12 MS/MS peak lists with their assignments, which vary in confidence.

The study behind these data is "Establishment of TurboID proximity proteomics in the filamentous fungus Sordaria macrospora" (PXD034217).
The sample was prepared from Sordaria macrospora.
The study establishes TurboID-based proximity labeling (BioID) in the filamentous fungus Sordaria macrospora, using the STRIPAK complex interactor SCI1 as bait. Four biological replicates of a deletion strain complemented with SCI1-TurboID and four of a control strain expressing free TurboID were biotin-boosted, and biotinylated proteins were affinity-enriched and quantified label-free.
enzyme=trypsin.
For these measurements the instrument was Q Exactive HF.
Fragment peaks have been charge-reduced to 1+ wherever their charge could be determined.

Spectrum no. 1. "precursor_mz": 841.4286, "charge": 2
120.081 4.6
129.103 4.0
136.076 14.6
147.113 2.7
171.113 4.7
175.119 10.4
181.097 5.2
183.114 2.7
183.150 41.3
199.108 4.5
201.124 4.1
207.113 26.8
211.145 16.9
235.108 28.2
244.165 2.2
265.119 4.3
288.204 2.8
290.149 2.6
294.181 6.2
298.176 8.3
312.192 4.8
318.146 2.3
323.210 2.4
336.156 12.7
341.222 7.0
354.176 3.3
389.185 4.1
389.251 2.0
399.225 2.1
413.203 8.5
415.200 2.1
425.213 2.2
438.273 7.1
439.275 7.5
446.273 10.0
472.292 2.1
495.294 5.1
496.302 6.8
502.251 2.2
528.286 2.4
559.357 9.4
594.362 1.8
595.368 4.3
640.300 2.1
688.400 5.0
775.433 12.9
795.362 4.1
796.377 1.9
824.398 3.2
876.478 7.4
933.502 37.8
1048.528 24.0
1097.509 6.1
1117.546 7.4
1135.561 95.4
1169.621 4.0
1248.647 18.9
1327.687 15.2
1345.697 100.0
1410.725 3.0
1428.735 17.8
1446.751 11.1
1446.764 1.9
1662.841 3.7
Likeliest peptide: AYTPISDGTSELGTLR as its M+1 isotope [secure]
Observed mass: 1680.843 Da (M+1 peak)
Fragment ions:
136.076	immonium Y
171.113	LG internal
175.119	y1
181.097	TP-H2O internal
183.114	IS-H2O internal
183.150	PI-CO internal
199.108	TP internal
201.124	IS internal
207.113	a2
211.145	PI internal
235.108	b2
265.119	YT internal
288.204	y2
294.181	TPI-H2O internal
298.176	PIS internal
312.192	TPI internal
318.146	b3-H2O
336.156	b3
389.251	y3
399.225	TPIS internal
413.203	PISD internal
415.200	b4-H2O
446.273	y4
528.286	b5-H2O
559.357	y5
688.400	y6
775.433	y7
876.478	y8
933.502	y9
1048.528	y10
1117.546	y11-H2O
1135.561	y11
1248.647	y12
1327.687	y13-H2O
1345.697	y13
1428.735	y14-H2O
1446.751	y14

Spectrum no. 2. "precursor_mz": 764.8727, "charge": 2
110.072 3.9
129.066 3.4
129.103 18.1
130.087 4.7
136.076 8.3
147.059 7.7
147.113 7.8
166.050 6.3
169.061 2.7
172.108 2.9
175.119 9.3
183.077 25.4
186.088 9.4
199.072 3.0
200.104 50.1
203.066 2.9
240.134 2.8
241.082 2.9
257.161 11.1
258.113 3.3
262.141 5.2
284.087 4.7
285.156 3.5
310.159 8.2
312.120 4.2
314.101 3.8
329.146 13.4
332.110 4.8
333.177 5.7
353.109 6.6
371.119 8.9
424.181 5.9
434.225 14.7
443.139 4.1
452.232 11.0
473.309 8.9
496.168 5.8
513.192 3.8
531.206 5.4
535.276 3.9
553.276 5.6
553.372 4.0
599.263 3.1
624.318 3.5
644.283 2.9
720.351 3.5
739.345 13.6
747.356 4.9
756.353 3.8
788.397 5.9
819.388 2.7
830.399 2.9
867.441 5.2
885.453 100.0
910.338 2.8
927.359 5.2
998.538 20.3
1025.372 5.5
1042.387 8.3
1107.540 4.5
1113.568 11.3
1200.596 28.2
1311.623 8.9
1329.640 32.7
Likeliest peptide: AQESDLPK(+226.08)TADK [probable]
Observed mass: 1527.731 Da
Fragment ions:
129.103	y1-H2O
130.087	y1-NH3
147.113	y1
172.108	a2
183.077	b2-NH3
200.104	b2
203.066	SD internal
262.141	y2
312.120	b3-NH3
314.101	ESD-H2O internal
329.146	b3
332.110	ESD internal
333.177	y3
434.225	y4
452.232	PK(+226.08) internal
513.192	b5-H2O
531.206	b5
624.318	PK(+226.08)TA internal
720.351	y11-H2O²⁺
739.345	PK(+226.08)TAD internal
756.353	precursor-NH3²⁺
788.397	y5
867.441	y6-H2O
885.453	y6
998.538	y7
1113.568	y8
1200.596	y9
1311.623	y10-H2O
1329.640	y10

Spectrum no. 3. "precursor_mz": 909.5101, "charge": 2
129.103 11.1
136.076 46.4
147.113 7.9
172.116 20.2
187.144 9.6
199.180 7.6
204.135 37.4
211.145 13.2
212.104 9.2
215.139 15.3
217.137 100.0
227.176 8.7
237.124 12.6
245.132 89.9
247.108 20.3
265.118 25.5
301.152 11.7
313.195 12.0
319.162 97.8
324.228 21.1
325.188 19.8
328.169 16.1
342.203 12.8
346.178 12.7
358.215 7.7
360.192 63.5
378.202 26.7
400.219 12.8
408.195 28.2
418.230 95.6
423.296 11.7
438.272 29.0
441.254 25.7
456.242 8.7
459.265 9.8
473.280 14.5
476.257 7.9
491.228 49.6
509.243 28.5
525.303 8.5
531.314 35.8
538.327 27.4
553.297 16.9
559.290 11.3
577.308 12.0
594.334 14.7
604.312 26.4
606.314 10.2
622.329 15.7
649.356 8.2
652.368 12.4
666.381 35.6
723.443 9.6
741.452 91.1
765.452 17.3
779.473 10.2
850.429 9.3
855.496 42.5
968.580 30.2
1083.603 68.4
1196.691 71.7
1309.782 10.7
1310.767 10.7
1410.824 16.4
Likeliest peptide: MLYTLLDINPLIVN(+0.98)GK [secure]
Observed mass: 1817.006 Da
Fragment ions:
129.103	y1-H2O
136.076	immonium Y
147.113	y1
187.144	TL-CO internal
199.180	LL-CO internal
204.135	y2
211.145	PL internal
212.104	NP internal
215.139	TL internal
217.137	a2
227.176	LL internal
237.124	YT-CO internal
245.132	b2
247.108	YT-H2O internal
265.118	YT internal
301.152	y3-H2O
319.162	y3
324.228	PLI internal
325.188	INP internal
342.203	LLD internal
360.192	LYT-H2O internal
378.202	LYT internal
400.219	y4-H2O
408.195	b3
418.230	y4
423.296	PLIV internal
438.272	INPL internal
491.228	b4-H2O
509.243	b4
531.314	y5
538.327	PLIVN(+0.98) internal
594.334	a5
604.312	b5-H2O
622.329	b5
741.452	y7
855.496	y8
968.580	y9
1083.603	y10
1196.691	y11
1309.782	y12
1410.824	y13

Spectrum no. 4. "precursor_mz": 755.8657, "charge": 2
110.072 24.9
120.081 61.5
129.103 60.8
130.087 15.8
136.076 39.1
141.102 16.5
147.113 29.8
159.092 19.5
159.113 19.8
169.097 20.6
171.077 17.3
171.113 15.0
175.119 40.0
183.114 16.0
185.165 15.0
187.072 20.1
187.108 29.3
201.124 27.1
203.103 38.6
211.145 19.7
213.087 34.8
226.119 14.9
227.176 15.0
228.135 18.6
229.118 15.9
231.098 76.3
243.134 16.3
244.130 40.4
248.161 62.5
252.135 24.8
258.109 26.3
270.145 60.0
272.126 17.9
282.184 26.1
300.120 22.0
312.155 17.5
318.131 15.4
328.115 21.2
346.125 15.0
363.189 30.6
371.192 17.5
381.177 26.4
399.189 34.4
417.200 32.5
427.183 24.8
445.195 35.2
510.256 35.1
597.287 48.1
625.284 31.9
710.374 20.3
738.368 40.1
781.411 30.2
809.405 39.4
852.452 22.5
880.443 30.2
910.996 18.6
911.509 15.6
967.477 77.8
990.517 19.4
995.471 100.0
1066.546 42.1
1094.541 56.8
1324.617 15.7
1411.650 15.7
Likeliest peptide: VSTEVDAALS(+27.99)FDTK [favoured]
Observed mass: 1509.717 Da
Fragment ions:
120.081	immonium F
129.103	y1-H2O
130.087	y1-NH3
147.113	y1
159.113	a2
169.097	b2-H2O
187.108	b2
248.161	y2
258.109	DAA internal
270.145	b3-H2O
300.120	STE-H2O internal
318.131	STE internal
363.189	y3
371.192	DAAL internal
399.189	b4-H2O
417.200	b4
445.195	TEVD internal
510.256	y4
625.284	y5
738.368	y6
809.405	y7
880.443	y8
995.471	y9
1094.541	y10
1411.650	y13

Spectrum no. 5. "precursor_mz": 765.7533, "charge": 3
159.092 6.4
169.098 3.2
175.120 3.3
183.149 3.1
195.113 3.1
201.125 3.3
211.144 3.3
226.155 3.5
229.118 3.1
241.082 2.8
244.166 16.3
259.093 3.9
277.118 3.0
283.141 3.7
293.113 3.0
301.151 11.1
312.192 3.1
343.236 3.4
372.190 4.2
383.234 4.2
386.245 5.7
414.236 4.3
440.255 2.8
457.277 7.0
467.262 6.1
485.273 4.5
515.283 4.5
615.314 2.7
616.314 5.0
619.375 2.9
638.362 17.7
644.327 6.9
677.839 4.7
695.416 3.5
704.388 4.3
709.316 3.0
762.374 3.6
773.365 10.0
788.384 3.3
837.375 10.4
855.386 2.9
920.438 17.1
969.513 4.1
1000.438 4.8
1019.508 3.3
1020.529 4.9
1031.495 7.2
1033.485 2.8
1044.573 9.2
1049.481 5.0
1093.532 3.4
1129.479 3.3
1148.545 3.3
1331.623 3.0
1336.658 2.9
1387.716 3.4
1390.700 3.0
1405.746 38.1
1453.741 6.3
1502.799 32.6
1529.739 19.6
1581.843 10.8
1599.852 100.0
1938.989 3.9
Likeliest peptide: SGVGIAPLPPPPTANSSLPASHVK as its M+1 isotope [probable]
Observed mass: 2294.238 Da (M+1 peak)
Fragment ions:
169.098	AP internal
183.149	PL-CO internal
195.113	PP internal
201.125	SL internal
211.144	PL internal
283.141	b4-H2O
301.151	b4
414.236	b5
457.277	a6
467.262	b6-H2O
485.273	b6
638.362	y6
695.416	b8
1405.746	y14
1502.799	y15
1581.843	y16-H2O
1599.852	y16

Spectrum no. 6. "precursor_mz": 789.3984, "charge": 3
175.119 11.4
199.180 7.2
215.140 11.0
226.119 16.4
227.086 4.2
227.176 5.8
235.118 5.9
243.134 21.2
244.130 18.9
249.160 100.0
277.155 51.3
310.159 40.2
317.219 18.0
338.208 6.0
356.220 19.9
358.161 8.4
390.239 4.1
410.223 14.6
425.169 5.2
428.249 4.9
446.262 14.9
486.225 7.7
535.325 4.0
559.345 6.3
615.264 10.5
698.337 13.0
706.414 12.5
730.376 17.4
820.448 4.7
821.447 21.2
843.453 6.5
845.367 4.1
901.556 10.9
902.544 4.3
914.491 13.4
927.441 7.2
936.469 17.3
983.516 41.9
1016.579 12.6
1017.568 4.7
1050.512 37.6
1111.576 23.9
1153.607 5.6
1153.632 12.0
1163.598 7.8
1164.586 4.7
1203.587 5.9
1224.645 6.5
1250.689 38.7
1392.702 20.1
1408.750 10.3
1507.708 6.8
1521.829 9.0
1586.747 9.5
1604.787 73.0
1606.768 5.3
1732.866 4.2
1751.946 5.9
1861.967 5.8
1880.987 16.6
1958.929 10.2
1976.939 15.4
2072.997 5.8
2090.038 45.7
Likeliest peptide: YLLEDKPN(+0.98)GTALNDDFIEGLK [probable]
Observed mass: 2365.173 Da
Fragment ions:
199.180	LL-CO internal
215.140	LE-CO internal
227.176	LL internal
243.134	LE internal
244.130	DK internal
249.160	a2
277.155	b2
317.219	y3
338.208	LLE-H2O internal
356.220	LLE internal
358.161	LED internal
390.239	b3
428.249	y4-H2O
446.262	y4
559.345	y5
706.414	y6
821.447	y7
936.469	y8
1050.512	y9
1163.598	y10
1203.587	b11
1392.702	y13
1604.787	y15
1732.866	y16
1958.929	y18-H2O
1976.939	y18
2072.997	y19-NH3
2090.038	y19

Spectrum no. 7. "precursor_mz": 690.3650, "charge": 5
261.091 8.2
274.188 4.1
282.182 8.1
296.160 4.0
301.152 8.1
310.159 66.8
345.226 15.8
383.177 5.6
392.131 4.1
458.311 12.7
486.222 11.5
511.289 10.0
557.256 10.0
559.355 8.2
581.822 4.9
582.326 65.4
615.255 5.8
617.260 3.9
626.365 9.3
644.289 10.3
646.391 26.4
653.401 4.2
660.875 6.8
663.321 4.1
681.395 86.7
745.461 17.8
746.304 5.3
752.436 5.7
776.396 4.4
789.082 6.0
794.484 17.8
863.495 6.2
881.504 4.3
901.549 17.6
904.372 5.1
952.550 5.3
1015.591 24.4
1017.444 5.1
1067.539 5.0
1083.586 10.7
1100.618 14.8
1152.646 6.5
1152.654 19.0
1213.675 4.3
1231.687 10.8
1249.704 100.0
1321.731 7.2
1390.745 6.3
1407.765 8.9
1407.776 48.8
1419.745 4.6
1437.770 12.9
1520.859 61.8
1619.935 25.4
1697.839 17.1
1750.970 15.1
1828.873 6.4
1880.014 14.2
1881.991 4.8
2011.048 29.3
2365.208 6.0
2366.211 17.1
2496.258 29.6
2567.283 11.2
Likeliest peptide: KGDPLAVLSAMK(+226.08)MEMVISAPHNGVVSTLAVR [probable]
Observed mass: 3446.789 Da
Fragment ions:
261.091	ME internal
274.188	y2
282.182	PLA internal
301.152	b3
345.226	y3
392.131	MEM internal
458.311	y4
486.222	MK(+226.08) internal
511.289	b5
557.256	AMK(+226.08) internal
559.355	y5
582.326	b6
617.260	MK(+226.08)M internal
644.289	SAMK(+226.08) internal
646.391	y6
653.401	a7
660.875	y13²⁺
681.395	b7
745.461	y7
746.304	MK(+226.08)ME internal
776.396	b13-NH3²⁺
789.082	y20³⁺
794.484	b8
863.495	b9-H2O
881.504	b9
901.549	y9
952.550	b10
1015.591	y10
1083.586	b11
1152.646	y11
1231.687	y12-H2O
1249.704	y12
1390.745	y14-NH3
1407.776	y14
1419.745	b12-H2O
1437.770	b12
1520.859	y15
1619.935	y16
1697.839	b14
1750.970	y17
1828.873	b15
1880.014	y18
2011.048	y19
2365.208	y20
2496.258	y21
2567.283	y22

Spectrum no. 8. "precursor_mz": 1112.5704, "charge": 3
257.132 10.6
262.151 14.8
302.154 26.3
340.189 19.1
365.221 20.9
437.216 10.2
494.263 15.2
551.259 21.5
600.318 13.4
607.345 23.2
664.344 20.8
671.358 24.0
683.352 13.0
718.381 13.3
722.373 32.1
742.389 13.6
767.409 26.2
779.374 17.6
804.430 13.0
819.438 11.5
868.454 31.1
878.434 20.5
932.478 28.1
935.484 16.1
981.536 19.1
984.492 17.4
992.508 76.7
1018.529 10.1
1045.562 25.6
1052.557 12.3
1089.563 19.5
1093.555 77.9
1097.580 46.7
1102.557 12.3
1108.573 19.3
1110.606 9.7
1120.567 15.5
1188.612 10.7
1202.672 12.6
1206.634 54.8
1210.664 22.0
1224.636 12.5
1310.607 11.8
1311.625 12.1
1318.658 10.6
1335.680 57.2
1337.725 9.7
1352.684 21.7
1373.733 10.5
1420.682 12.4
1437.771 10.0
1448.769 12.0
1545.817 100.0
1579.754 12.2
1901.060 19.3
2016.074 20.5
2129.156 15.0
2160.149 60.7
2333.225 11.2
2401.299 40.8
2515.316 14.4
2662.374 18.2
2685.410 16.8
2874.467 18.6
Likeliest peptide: AVMLGGAAAQNILYSAGSNPIELTGNVDLEFAK as its M+1 isotope [probable] or AVMLGGAAAQNILYSAGSN(+0.98)PIELTGNVDLEFAK [outside chance]
Observed mass: 3334.689 Da (M+1 peak)
Fragment ions (top candidate):
302.154	b3
340.189	PIE internal
365.221	y3
494.263	y4
600.318	b7
607.345	y5
671.358	b8
722.373	y6
742.389	b9
935.484	y8
984.492	b11
992.508	y9
1093.555	y10
1097.580	b12
1206.634	y11
1210.664	b13
1318.658	y12-NH3
1335.680	y12
1373.733	b14
1448.769	y13
1545.817	y14
2333.225	y22-H2O

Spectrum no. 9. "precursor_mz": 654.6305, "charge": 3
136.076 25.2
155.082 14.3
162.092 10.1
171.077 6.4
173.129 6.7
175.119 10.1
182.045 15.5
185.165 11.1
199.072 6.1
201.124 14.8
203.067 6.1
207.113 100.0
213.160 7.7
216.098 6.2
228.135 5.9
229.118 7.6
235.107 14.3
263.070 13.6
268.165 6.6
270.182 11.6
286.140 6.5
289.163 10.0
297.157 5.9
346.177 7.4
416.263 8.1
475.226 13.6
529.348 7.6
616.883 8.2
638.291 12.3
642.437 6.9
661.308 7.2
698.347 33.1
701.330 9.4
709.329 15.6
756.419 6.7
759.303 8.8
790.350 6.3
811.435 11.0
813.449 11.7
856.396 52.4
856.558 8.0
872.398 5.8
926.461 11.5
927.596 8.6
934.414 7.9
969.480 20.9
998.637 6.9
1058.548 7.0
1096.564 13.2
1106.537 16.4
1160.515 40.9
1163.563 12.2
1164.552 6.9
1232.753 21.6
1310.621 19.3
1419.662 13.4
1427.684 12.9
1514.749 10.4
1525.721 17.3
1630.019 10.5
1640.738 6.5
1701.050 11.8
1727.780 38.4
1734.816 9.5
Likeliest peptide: SFSDSQFGHIFAYGENR [secure]
Observed mass: 1960.870 Da
Fragment ions:
136.076	immonium Y
175.119	y1
203.067	SD internal
207.113	a2
216.098	SQ internal
235.107	b2
289.163	y2
475.226	y4
638.291	y5
709.329	y6
856.396	y7
969.480	y8
1106.537	y9
1163.563	y10
1310.621	y11
1525.721	y13
1640.738	y14
1727.780	y15

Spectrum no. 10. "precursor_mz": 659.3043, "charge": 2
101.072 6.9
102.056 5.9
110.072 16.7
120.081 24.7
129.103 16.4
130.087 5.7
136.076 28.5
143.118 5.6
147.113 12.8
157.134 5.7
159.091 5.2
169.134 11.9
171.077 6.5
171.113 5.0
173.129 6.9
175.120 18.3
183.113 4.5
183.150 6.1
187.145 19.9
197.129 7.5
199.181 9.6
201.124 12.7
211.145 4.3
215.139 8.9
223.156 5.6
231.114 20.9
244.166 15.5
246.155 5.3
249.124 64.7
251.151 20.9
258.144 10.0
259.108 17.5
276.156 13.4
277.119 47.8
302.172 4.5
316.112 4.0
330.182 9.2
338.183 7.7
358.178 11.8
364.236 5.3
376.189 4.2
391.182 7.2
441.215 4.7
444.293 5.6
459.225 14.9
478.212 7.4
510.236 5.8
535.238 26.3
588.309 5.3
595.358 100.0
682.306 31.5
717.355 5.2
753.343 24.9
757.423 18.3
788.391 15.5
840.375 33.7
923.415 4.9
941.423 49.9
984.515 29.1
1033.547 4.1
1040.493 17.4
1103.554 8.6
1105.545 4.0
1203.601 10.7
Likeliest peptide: EFVTSAFGSDEK as its M+1 isotope [secure]
Observed mass: 1316.594 Da (M+1 peak)
Fragment ions:
102.056	a1
120.081	immonium F
129.103	y1-H2O
130.087	y1-NH3
147.113	y1
173.129	VT-CO internal
183.113	VT-H2O internal
201.124	VT internal
249.124	a2
258.144	y2-H2O
259.108	b2-H2O
276.156	y2
277.119	b2
358.178	b3-H2O
376.189	b3
391.182	y3
459.225	b4-H2O
478.212	y4
535.238	y5
682.306	y6
753.343	y7
840.375	y8
923.415	y9-H2O
941.423	y9
1040.493	y10

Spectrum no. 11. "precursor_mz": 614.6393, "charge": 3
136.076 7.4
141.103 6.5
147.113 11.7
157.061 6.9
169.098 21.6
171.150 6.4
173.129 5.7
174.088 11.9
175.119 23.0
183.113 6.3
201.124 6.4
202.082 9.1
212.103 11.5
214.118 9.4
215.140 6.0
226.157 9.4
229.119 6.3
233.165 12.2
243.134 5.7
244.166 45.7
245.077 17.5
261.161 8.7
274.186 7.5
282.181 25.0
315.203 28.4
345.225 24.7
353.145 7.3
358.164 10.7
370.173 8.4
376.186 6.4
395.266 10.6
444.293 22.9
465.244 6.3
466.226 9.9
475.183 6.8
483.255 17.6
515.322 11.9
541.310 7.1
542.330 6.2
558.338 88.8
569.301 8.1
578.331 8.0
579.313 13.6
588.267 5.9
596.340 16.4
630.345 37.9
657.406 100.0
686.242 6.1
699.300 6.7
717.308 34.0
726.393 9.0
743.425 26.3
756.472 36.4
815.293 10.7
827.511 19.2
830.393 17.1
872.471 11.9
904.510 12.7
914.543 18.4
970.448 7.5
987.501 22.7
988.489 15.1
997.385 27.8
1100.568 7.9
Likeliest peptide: LET(+79.97)FDELSAVVNVAVR [probable]
Observed mass: 1840.896 Da
Fragment ions:
173.129	LS-CO internal
175.119	y1
183.113	LS-H2O internal
201.124	LS internal
214.118	VN internal
215.140	a2
243.134	b2
245.077	DE internal
274.186	y2
345.225	y3
358.164	DEL internal
444.293	y4
541.310	y5-NH3
558.338	y5
588.267	b5-H3PO4
657.406	y6
686.242	b5
717.308	b6-H3PO4
756.472	y7
815.293	b6
827.511	y8
830.393	b7-H3PO4
914.543	y9
997.385	b8-H2O

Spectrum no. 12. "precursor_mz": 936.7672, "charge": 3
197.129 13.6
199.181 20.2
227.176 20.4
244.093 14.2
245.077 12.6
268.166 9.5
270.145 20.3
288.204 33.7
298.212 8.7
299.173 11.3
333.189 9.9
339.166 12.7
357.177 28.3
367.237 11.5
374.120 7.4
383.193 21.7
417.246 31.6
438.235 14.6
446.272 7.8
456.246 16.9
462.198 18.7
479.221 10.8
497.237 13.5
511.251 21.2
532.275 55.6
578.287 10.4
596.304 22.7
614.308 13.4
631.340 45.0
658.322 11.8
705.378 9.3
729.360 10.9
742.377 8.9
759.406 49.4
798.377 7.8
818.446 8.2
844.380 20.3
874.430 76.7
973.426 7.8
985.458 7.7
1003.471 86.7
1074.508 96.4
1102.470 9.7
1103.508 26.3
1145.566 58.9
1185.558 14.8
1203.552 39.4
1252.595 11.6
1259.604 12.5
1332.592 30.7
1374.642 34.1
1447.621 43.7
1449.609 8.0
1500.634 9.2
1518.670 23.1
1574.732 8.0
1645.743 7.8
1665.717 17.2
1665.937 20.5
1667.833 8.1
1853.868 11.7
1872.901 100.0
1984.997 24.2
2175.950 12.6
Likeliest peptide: TSVSVGTPVADQFADEEAEDQVDELR as its M+1 isotope [secure]
Observed mass: 2807.280 Da (M+1 peak)
Fragment ions:
197.129	PV internal
244.093	DQ internal
245.077	DE internal
268.166	PVA internal
270.145	b3-H2O
288.204	y2
357.177	b4-H2O
374.120	DEE internal
383.193	PVAD internal
417.246	y3
456.246	b5-H2O
462.198	ADQF internal
511.251	PVADQ internal
532.275	y4
614.308	b7-H2O
631.340	y5
658.322	PVADQF internal
742.377	y6-NH3
759.406	y6
874.430	y7
985.458	y8-H2O
1003.471	y8
1074.508	y9
1203.552	y10
1332.592	y11
1447.621	y12
1500.634	y13-H2O
1518.670	y13
1665.717	y14
2175.950	y19